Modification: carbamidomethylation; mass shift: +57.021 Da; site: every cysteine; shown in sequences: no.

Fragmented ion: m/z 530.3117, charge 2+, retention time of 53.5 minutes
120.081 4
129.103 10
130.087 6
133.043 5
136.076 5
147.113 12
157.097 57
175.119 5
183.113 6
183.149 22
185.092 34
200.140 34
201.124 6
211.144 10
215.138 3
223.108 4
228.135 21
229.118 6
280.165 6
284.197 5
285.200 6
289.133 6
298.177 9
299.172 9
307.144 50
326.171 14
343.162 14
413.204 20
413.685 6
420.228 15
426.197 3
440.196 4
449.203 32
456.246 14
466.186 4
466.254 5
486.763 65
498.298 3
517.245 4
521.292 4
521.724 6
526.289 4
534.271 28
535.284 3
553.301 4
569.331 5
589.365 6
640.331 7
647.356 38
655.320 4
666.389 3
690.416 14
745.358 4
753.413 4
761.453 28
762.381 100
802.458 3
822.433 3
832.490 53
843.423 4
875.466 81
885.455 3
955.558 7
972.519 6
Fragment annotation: 175.12: y1, 589.37: y5, 690.42: y6, 761.45: y7, 832.49: y8, 228.14: b2, 299.17: b3, 200.14: a2
First choice: NLAATSLLTR - confident, 99%
Mods: none
Calculated mass: 1058.6084 Da
Precursor error: +0.4 ppm
Explained intensity: 18%
Cleavages seen: 5 of 9
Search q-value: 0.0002
Observed mass: 1058.609 Da
Stretches of unproven order: N1-L2, S6-T9
Apparently also in the isolation window: SPLDINICK (2+, m/z 530.28): 147.11: y1, 185.09: b2, 298.18: b3, 307.14: y2, 413.20: b4, 420.23: y3, 526.29: b5, 534.27: y4, 640.33: b6, 647.36: y5, 753.41: b7, 762.38: y6, 875.47: y7, 972.52: y8

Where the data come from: This sample is of Moorella thermoacetica ATCC 39073 origin. Sample conditions: strain: ATCC 39073. Protease for the digest: trypsin. Acquired on Orbitrap Fusion Lumos with HCD.